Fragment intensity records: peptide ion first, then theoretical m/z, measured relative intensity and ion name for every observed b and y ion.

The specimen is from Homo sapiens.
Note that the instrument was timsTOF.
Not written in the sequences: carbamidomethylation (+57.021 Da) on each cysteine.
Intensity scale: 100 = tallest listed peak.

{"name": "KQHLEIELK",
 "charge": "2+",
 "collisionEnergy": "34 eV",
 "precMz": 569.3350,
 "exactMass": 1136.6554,
 "peakList": [[257.161,42,"b2"],[389.239,30,"y3"],[502.324,61,"y4"],[631.366,42,"y5"],[636.346,12,"b5"],[744.450,100,"y6"],[749.430,22,"b6"],[878.473,8,"b7"],[881.509,51,"y7"],[991.557,68,"b8"],[1009.568,90,"y8"]]}

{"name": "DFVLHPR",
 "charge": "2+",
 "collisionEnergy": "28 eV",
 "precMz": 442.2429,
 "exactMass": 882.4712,
 "peakList": [[263.103,53,"b2"],[272.172,52,"y2"],[362.171,57,"b3"],[409.231,89,"y3"],[522.315,100,"y4"],[612.314,43,"b5"],[621.383,53,"y5"],[709.367,10,"b6"],[768.452,60,"y6"]]}

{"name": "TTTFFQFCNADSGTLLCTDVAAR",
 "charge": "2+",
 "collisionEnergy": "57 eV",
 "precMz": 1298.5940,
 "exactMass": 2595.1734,
 "peakList": [[317.193,8,"y3"],[416.262,64,"y4"],[451.219,21,"b4"],[531.289,66,"y5"],[598.287,75,"b5"],[632.336,37,"y6"],[726.346,23,"b6"],[792.367,40,"y7"],[873.414,27,"b7"],[905.451,56,"y8"],[1018.535,8,"y9"],[1119.583,55,"y10"],[1147.488,40,"b9"],[1176.604,54,"y11"],[1218.525,100,"b10"],[1263.636,60,"y12"],[1333.552,91,"b11"],[1378.663,34,"y13"],[1449.700,29,"y14"]]}

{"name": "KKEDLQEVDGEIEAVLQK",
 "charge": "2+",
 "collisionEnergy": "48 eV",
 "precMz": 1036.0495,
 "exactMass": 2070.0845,
 "peakList": [[487.324,69,"y4"],[501.267,100,"b4"],[614.351,73,"b5"],[742.409,29,"b6"],[800.488,86,"y7"],[871.452,91,"b7"],[970.520,77,"b8"],[986.552,51,"y9"],[1101.579,91,"y10"],[1200.647,55,"y11"]]}

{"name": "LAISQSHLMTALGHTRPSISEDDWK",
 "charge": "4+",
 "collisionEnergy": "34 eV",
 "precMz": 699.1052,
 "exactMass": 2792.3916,
 "peakList": [[333.192,48,"y2"],[448.219,60,"y3"],[491.263,100,"b9++"],[563.246,84,"y4"],[737.394,69,"b7"],[764.363,60,"y13++"],[856.424,60,"y15++"],[906.947,80,"y16++"],[972.468,65,"y17++"]]}

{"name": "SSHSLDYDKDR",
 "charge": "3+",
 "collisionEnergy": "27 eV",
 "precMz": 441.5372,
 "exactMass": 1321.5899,
 "peakList": [[290.146,96,"y2"],[418.241,66,"y3"],[506.241,77,"y8++"],[512.246,100,"b5"],[533.268,10,"y4"],[574.770,85,"y9++"],[618.286,79,"y10++"],[627.273,27,"b6"],[696.331,23,"y5"],[811.358,89,"y6"],[1011.474,78,"y8"]]}

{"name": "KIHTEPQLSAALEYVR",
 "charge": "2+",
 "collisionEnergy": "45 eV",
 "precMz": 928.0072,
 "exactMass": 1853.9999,
 "peakList": [[379.245,94,"b3"],[437.251,100,"y3"],[480.293,19,"b4"],[609.336,54,"b5"],[679.377,31,"y5"],[750.414,22,"y6"],[834.447,46,"b7"],[908.484,27,"y8"],[1021.568,46,"y9"],[1105.600,34,"b10"],[1246.679,35,"y11"],[1375.722,20,"y12"]]}

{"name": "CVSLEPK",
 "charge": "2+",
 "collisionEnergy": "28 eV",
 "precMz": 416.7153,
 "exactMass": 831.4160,
 "peakList": [[244.166,60,"y2"],[260.106,82,"b2"],[347.138,50,"b3"],[373.208,46,"y3"],[486.292,37,"y4"],[573.324,100,"y5"],[589.265,81,"b5"],[672.393,43,"y6"],[686.318,19,"b6"]]}

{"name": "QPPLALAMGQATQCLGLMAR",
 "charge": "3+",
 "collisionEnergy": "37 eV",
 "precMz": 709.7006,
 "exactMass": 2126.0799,
 "peakList": [[377.197,49,"y3"],[490.281,71,"y4"],[547.302,75,"y5"],[560.784,81,"y10++"],[624.813,45,"y11++"],[660.386,33,"y6"],[691.414,54,"b7"],[820.417,94,"y7"],[822.454,46,"b8"],[879.476,85,"b9"],[948.475,50,"y8"],[1007.534,41,"b10"],[1049.523,100,"y9"],[1078.571,36,"b11"],[1120.560,44,"y10"]]}